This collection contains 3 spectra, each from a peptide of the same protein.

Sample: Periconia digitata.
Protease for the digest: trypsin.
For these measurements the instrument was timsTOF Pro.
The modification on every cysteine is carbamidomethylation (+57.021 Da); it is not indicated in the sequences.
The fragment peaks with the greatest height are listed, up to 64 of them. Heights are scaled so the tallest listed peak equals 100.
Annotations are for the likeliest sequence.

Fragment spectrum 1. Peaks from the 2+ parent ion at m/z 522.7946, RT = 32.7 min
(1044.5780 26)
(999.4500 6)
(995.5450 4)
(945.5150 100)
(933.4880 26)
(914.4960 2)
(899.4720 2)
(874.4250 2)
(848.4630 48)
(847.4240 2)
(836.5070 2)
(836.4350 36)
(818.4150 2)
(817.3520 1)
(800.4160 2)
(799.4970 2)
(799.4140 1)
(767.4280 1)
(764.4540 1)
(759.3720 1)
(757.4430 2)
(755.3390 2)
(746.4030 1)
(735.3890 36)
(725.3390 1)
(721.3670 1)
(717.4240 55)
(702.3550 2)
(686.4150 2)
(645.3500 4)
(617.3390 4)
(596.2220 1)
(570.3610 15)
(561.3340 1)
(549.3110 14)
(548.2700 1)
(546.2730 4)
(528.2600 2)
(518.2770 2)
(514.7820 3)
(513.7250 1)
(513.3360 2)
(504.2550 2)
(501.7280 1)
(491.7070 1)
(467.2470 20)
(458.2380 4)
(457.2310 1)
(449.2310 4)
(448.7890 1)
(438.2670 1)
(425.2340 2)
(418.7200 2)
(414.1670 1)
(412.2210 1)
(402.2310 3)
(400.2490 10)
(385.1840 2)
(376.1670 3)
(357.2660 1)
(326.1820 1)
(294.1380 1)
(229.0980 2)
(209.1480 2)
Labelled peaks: [(400.2490, "y4+"), (513.3360, "y5+ +L"), (570.3610, "y6+ +G"), (717.4240, "y7+ +F"), (848.4630, "y8+ +M"), (945.5150, "y9+ +P"), (799.4140, "b8+"), (1044.5780, "precursor+"), (229.0980, "int PM"), (376.1670, "int PMF"), (546.2730, "int PMFGL")]
Plausible peptides:
1. VPMFGLPGVK	confident
Another precursor seems to contribute: IPTWFLNR, charge 2, m/z 523.79; its peaks: y4+ 549.3110, y5+ 735.3890, y6+ 836.4350, y7+ 933.4880

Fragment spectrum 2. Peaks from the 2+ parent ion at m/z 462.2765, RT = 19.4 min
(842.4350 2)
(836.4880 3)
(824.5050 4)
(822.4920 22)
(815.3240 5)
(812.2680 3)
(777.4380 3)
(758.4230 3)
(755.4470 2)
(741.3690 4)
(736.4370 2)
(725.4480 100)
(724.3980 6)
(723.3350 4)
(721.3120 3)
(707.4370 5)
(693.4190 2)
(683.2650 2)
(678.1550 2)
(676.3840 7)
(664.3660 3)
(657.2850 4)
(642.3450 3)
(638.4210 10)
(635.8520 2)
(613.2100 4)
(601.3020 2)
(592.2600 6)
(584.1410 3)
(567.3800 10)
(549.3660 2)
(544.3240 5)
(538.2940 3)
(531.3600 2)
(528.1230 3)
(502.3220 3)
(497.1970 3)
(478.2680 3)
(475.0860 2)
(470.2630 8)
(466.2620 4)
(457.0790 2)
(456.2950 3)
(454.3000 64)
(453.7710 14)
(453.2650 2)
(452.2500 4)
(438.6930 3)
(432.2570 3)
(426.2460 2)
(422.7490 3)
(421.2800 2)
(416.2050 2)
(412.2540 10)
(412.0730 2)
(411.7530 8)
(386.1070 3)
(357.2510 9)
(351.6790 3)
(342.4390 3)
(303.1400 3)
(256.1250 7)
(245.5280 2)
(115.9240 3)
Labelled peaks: [(357.2510, "y3+ +PLK"), (454.3000, "y4+ +P"), (567.3800, "y5+ +I"), (638.4210, "y6+ +A"), (725.4480, "y7+ +S"), (822.4920, "y8+ +P"), (411.7530, "y8++"), (470.2630, "b5+"), (664.3660, "b7+ +PP"), (777.4380, "b8+ +L"), (707.4370, "y7-H2O+"), (452.2500, "b5-H2O+"), (453.2650, "precursor-H2O++"), (453.7710, "precursor-NH3++"), (256.1250, "int PSA"), (421.2800, "int IPPL"), (466.2620, "int PSAIP")]
Plausible peptides:
1. TPSAIPPLK	confident

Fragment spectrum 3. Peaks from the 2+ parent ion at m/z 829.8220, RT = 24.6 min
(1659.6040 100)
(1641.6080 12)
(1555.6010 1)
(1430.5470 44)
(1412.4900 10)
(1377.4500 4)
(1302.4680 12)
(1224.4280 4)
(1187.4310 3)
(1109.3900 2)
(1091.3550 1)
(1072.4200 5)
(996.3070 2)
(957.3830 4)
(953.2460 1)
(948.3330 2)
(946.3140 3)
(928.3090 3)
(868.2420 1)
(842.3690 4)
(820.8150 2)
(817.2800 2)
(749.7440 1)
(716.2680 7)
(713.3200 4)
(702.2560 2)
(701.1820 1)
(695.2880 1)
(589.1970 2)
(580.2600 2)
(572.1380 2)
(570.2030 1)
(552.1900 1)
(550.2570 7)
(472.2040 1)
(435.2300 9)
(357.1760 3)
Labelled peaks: [(435.2300, "y3+ +PYR"), (550.2570, "y4+ +D"), (713.3200, "y5+ +Y"), (842.3690, "y6+ +E"), (957.3830, "y7+ +D"), (1072.4200, "y8+ +D"), (1187.4310, "y9+ +D"), (1302.4680, "y10+ +D"), (1430.5470, "y11+ +Q"), (357.1760, "b3+ +DIQ"), (472.2040, "b4+ +D"), (702.2560, "b6+ +DD"), (817.2800, "b7+ +D"), (946.3140, "b8+ +E"), (1109.3900, "b9+ +Y"), (1224.4280, "b10+ +D"), (570.2030, "b5-NH3+"), (928.3090, "b8-H2O+"), (820.8150, "precursor-H2O++")]
Plausible peptides:
1. DIQDDDDEYDPYR	confident

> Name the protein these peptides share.
SH3 domain-containing protein (PDIGIT_LOCUS10601, A0A9W4XMK3).

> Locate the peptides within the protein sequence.
VPMFGLPGVK (697-706), TPSAIPPLK (820-828), DIQDDDDEYDPYR (987-999).

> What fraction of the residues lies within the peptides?
2% of the sequence (32 out of 1388 residues).